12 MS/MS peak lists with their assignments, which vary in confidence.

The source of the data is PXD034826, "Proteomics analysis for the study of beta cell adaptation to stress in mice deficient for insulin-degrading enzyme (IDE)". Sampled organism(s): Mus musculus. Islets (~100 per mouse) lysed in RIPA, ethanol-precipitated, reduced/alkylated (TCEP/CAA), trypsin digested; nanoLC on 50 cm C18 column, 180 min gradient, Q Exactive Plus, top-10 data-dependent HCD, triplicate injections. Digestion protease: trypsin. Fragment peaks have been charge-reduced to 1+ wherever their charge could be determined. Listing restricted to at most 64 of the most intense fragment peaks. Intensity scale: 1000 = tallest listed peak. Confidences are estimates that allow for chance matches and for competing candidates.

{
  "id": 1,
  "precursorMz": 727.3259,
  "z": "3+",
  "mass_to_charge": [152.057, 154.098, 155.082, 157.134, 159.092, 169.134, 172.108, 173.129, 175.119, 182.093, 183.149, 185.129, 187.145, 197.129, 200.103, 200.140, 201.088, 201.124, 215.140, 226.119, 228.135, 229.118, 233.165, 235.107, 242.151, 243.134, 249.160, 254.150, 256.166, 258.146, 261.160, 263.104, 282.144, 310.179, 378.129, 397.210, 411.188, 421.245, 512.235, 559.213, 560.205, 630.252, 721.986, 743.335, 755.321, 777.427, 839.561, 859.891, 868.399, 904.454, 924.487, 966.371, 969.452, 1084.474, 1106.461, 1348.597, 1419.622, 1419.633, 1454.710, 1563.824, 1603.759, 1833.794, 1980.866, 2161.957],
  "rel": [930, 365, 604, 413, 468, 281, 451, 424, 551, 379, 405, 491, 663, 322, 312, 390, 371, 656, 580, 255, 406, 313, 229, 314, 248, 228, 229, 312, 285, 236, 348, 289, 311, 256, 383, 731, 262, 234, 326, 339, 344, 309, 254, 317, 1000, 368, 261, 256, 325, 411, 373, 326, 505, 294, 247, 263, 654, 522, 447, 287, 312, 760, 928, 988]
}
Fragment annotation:
* 310.18 = y2+ +YK
* 397.21 = y3+ +S
* 512.24 = y4+ +D
* 755.32 = y6+ +NE
* 868.40 = y7+ +L
* 969.45 = y8+ +T
* 1106.46 = y9+ +D[+21.9819]
* 1348.60 = y11+ +EL
* 1419.62 = y12+ +A
* 1603.76 = y14+ +AI
* 859.89 = y15++ +D
* 1833.79 = y16+ +D
* 1980.87 = y17+ +F
* 200.10 = b2+ +QA
* 182.09 = b2-H2O+
* 559.21 = b5-H2O+
* 560.21 = b5-NH3+
* 630.25 = b6-H2O+
* 743.34 = b7-H2O+
* 172.11 = a2+
* 256.17 = AIA internal
* 378.13 = FDD internal
Shortlist:
1) QAFDDAIAELDTLNEDSYK with a sodium ion in place of a proton (+21.982 Da); the site is not settled (confidence 0.90)

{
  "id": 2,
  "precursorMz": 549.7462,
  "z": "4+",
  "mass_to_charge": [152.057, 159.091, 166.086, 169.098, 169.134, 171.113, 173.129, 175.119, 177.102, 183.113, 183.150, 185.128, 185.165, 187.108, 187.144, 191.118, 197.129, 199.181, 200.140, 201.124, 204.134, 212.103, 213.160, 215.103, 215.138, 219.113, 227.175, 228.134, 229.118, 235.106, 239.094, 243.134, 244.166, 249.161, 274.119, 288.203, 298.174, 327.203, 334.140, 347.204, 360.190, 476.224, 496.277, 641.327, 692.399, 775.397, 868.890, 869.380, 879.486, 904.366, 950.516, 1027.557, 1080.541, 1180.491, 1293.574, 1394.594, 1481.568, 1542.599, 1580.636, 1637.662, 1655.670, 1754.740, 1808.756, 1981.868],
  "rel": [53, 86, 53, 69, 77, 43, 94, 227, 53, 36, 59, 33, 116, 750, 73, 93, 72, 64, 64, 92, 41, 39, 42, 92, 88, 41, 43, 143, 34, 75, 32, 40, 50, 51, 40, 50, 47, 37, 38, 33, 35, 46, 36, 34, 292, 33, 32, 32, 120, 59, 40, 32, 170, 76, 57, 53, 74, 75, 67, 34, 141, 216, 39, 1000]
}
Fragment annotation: nothing assigned
Shortlist: no confident match

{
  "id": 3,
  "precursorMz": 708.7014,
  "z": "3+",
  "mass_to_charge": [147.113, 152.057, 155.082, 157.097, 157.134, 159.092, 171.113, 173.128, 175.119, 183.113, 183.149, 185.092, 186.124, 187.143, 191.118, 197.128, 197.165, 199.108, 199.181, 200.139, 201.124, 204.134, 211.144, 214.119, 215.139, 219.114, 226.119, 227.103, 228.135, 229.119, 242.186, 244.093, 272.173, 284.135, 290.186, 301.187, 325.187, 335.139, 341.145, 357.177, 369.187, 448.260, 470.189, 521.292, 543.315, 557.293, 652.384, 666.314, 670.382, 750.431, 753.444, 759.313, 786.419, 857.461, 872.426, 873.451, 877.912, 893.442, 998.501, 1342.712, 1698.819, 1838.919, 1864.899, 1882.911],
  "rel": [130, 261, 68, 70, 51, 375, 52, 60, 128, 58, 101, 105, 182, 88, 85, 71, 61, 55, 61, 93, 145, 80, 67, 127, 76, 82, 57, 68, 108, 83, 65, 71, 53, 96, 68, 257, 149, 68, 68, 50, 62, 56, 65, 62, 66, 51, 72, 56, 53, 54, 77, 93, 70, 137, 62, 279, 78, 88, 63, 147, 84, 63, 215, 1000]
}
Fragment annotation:
* 147.11 = y1+ +K
* 204.13 = y2+ +G
* 448.26 = y4+ +PF
* 1698.82 = y16+
* 893.44 = y17++ +S
* 1882.91 = y18+ +P
* 998.50 = y19++ +L
* 242.19 = b2+ +KL
* 186.12 = y2-H2O+
* 1864.90 = y18-H2O+
Shortlist:
1) KLPSDVTEGEVISLGLPFGK + a calcium ion in place of two protons (+37.947 Da) (site open) (confidence 0.30)
2) anything else (confidence 0.70)

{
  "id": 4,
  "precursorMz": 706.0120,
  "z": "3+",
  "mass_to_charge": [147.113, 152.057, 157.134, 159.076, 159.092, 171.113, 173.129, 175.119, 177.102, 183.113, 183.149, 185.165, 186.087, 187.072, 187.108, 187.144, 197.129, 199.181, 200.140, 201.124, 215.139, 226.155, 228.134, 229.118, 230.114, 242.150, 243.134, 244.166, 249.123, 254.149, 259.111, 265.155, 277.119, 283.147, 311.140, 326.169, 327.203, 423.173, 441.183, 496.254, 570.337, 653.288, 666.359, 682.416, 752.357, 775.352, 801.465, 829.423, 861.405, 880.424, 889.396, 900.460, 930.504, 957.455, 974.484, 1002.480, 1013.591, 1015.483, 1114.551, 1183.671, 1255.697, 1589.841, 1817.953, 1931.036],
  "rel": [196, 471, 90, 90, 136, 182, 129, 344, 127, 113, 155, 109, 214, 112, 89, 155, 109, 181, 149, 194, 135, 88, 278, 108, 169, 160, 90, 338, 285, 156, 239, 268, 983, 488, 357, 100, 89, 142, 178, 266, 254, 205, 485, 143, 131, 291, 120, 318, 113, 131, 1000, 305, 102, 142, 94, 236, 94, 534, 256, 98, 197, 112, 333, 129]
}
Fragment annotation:
* 175.12 = y1+ +R
* 496.25 = y4+ +GTY
* 666.36 = y6+ +GI
* 829.42 = y7+ +Y
* 900.46 = y8+ +A
* 1015.48 = y9+ +D
* 1114.55 = y10+ +V
* 249.12 = b2+ +FT
* 775.35 = b6+
* 889.40 = b7+ +N
* 1002.48 = b8+ +I
* 861.41 = a7+
* 974.48 = a8+
* 228.13 = GIG internal
* 327.20 = NIV internal
Shortlist:
1) FTH[+57.0215]GFQNIVDAYGIGTYR (confidence 0.55)
2) [+57.0215]-FTHGFQNIVDAYGIGTYR (confidence 0.15)
3) anything else (confidence 0.30)

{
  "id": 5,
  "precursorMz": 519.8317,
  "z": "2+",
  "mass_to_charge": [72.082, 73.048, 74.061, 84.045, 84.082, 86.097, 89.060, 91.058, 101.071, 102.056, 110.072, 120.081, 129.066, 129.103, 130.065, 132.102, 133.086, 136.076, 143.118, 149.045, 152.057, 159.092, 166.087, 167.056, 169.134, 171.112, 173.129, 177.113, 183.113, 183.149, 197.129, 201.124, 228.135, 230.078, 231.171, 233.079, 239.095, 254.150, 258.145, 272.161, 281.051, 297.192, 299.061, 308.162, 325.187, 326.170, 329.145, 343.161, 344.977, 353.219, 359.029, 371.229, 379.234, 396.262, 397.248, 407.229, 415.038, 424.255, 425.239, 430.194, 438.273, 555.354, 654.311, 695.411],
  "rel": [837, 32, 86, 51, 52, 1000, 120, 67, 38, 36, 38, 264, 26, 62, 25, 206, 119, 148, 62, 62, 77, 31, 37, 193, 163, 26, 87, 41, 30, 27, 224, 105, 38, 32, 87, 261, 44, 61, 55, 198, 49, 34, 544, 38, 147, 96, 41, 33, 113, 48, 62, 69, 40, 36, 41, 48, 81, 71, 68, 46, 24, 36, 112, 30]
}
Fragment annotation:
* 132.10 = y1+ +I
* 231.17 = y2+ +V
* 555.35 = y6+
* 201.12 = b2+ +IS
* 371.23 = b4+ +LG
* 183.11 = b2-H2O+
* 353.22 = b4-H2O+
* 173.13 = a2+
* 228.14 = VGA internal
* 254.15 = PVG internal
* 258.15 = SLG internal
* 325.19 = PVGA internal
* 424.26 = PVGAV internal
* 72.08 = imm. V
* 86.10 = imm. L/I
Shortlist:
1) ISLGLPVGAVI (confidence 0.65)
2) anything else (confidence 0.35)

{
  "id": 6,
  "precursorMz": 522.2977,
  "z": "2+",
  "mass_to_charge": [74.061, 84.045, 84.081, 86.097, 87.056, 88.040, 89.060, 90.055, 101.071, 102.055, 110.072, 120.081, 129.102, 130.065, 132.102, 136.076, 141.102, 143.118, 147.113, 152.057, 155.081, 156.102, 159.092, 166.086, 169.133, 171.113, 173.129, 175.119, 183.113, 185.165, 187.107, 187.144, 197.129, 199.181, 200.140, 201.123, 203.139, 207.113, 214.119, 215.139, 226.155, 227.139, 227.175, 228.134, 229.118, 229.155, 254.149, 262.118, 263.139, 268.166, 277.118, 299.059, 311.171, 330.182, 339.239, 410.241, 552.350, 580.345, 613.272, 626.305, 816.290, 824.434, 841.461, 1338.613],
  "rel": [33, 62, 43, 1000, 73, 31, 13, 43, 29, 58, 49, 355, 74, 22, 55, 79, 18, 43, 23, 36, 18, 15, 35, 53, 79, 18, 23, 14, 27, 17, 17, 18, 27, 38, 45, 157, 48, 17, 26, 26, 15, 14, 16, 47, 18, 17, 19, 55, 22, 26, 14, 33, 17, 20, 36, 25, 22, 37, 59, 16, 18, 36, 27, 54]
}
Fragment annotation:
* 90.06 = y1+ +A
* 203.14 = y2+ +L
* 171.11 = b2+ +LG
* 268.17 = b3+ +P
* 580.35 = b7+
* 841.46 = b9+ +FN
* 824.43 = b9-NH3+
* 143.12 = a2+
* 552.35 = a7+
* 155.08 = GP internal
* 169.13 = PV-CO internal
* 197.13 = PV internal
* 200.14 = NL-CO internal
* 214.12 = VGG internal
* 228.13 = NL internal
* 254.15 = GPV internal
* 262.12 = FN internal
* 311.17 = GPVG internal
* 410.24 = PVGGV internal
* 86.10 = imm. L/I
* 87.06 = imm. N
* 120.08 = imm. F
Shortlist:
1) LGPVGGVFNLA (confidence 0.50)
2) anything else (confidence 0.50)

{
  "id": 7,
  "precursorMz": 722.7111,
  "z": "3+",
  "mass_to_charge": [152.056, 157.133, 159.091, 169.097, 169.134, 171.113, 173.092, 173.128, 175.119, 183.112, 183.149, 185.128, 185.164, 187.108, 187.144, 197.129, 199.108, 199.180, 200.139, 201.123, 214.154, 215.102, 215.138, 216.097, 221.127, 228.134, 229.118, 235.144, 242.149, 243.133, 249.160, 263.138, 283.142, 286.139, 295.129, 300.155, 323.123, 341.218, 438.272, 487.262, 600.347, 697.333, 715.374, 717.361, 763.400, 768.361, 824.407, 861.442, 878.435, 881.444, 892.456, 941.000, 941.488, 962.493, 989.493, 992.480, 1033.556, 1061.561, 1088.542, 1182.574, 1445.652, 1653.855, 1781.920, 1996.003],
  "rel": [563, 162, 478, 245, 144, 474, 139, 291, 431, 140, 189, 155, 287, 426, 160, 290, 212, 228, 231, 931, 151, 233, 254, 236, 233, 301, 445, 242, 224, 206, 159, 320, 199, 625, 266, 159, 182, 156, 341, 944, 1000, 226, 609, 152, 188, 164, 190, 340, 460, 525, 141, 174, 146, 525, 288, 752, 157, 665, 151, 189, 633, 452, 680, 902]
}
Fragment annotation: nothing assigned
Shortlist: no peptide assigned

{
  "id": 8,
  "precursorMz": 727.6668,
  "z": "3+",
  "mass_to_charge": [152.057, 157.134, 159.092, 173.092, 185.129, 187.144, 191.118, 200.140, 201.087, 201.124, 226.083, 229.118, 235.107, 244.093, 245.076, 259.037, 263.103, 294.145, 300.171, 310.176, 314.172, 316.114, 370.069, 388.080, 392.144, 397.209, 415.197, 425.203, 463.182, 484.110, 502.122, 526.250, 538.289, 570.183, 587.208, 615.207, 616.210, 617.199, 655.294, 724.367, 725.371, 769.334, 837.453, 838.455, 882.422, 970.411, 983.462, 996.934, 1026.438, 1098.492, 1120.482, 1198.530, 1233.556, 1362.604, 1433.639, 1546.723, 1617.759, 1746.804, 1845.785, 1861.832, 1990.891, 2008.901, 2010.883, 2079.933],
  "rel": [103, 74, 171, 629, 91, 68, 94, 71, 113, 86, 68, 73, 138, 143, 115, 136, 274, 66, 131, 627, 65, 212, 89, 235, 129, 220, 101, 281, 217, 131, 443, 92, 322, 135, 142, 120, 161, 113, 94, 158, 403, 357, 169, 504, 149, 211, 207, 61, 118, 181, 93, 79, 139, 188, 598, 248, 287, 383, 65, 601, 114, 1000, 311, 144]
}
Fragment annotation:
* 310.18 = y2+ +YK
* 397.21 = y3+ +S
* 526.25 = y4+ +E
* 655.29 = y5+ +E
* 769.33 = y6+ +N
* 882.42 = y7+ +L
* 983.46 = y8+ +T
* 1098.49 = y9+ +D
* 1362.60 = y11+ +E[+21.9819]L
* 1433.64 = y12+ +A
* 1546.72 = y13+ +I
* 1617.76 = y14+ +A
* 1746.80 = y15+ +E
* 1861.83 = y16+ +D
* 2008.90 = y17+ +F
* 2079.93 = y18+ +A
* 173.09 = b2+ +TA
* 970.41 = b9+
* 1198.53 = b11+ +LD
* 1990.89 = y17-H2O+
* 157.13 = AI-CO internal
* 185.13 = AI internal
* 201.09 = EA internal
* 201.12 = LD-CO internal
* 226.08 = NE-H2O internal
* 229.12 = LD internal
* 235.11 = FD-CO internal
* 244.09 = NE internal
* 245.08 = DE internal
* 263.10 = FD internal
* 314.17 = EAI internal
* 316.11 = DEA internal
* 392.14 = FDE internal
* 463.18 = AFDE internal
Shortlist:
1) TAFDEAIAELDTLNEESYK + a sodium ion in place of a proton (+21.982 Da) (site open) (confidence 0.90)

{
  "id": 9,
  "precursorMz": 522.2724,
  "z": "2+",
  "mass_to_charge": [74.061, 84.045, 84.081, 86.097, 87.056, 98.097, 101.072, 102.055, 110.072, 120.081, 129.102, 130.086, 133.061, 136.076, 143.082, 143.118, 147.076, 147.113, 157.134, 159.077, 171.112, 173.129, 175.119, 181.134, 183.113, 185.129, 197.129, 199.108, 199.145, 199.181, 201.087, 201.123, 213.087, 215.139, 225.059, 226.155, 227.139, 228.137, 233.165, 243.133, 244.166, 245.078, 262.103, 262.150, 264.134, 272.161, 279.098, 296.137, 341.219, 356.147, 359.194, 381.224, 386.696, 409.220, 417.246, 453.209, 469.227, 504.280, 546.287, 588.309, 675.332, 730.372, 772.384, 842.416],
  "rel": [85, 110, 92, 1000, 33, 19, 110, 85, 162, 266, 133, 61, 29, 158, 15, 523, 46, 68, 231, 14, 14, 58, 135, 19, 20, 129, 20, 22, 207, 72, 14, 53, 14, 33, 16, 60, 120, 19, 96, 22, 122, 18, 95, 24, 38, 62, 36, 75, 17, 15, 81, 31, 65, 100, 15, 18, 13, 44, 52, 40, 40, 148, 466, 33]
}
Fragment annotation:
* 175.12 = y1+ +R
* 262.15 = y2+ +S
* 504.28 = y4+ +LE
* 730.37 = y6+ +PE
* 185.13 = b2+ +AL
* 157.13 = a2+
* 356.15 = EPE internal
* 469.23 = LEPE internal
* 84.05 = imm. E-H2O
* 86.10 = imm. L/I
* 102.06 = imm. E
Shortlist:
1) ALEPELESR (confidence 0.55)
2) anything else (confidence 0.45)

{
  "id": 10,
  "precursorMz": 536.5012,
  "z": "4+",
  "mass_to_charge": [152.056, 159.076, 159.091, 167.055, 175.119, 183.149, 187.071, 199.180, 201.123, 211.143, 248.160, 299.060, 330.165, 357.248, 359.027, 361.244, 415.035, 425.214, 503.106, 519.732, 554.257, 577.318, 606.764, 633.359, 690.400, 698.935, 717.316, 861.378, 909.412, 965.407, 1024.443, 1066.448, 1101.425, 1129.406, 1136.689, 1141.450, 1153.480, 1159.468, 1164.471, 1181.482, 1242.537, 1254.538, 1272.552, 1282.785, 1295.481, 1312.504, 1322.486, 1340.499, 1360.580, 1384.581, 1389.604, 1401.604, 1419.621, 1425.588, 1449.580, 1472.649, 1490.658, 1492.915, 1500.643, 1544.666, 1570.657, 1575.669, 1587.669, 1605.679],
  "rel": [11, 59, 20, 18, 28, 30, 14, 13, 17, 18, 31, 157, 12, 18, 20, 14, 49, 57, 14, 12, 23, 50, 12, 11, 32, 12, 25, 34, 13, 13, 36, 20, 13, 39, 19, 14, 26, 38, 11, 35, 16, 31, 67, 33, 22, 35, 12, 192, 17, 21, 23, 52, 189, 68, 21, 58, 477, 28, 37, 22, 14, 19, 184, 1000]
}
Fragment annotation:
* 248.16 = y2+ +TK
* 361.24 = y3+ +I
* 577.32 = y5+ +TD
* 690.40 = y6+ +L
* 1129.41 = b10+
* 1340.50 = b12+ +PN
* 1322.49 = b12-H2O+
* 1312.50 = a12+
* 159.09 = imm. W
Shortlist:
1) IWC[+57.0215]FGPDGTGPNILTDITK plus a calcium ion in place of two protons (+37.947 Da), site not determined (confidence 0.40)
2) anything else (confidence 0.60)

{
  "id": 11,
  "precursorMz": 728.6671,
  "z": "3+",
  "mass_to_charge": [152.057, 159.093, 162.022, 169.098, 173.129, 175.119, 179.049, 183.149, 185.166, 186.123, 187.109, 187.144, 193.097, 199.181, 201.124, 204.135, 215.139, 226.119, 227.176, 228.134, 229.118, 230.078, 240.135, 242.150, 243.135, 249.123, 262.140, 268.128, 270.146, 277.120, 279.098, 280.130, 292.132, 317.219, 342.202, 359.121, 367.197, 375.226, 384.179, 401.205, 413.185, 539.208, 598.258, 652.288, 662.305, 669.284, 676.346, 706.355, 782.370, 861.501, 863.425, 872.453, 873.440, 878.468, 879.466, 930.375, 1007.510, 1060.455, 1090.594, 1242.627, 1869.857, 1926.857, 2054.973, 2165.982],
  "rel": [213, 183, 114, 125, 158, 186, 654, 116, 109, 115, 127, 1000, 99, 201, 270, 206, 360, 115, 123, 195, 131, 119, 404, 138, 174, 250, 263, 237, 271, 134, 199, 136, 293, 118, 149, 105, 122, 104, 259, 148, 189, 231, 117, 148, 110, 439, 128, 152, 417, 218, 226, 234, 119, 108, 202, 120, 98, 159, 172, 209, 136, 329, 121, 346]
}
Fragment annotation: nothing assigned
Shortlist: unknown

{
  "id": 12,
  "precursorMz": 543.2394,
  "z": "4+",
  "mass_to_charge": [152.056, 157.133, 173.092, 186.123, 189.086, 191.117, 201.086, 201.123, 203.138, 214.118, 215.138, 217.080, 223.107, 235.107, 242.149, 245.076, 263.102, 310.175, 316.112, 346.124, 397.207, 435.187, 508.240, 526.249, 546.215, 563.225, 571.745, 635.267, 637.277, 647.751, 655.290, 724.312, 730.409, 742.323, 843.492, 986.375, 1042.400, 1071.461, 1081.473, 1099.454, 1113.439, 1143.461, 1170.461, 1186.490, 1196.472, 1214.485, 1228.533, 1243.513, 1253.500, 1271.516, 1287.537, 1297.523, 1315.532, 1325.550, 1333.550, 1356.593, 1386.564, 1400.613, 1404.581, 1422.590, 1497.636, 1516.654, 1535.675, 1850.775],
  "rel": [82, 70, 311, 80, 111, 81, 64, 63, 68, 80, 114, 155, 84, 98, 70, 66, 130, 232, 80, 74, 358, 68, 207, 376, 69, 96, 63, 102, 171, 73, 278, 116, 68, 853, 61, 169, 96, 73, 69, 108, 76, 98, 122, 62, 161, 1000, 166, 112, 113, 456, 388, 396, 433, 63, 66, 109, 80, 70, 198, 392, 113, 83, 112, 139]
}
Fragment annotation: nothing assigned
Shortlist: unknown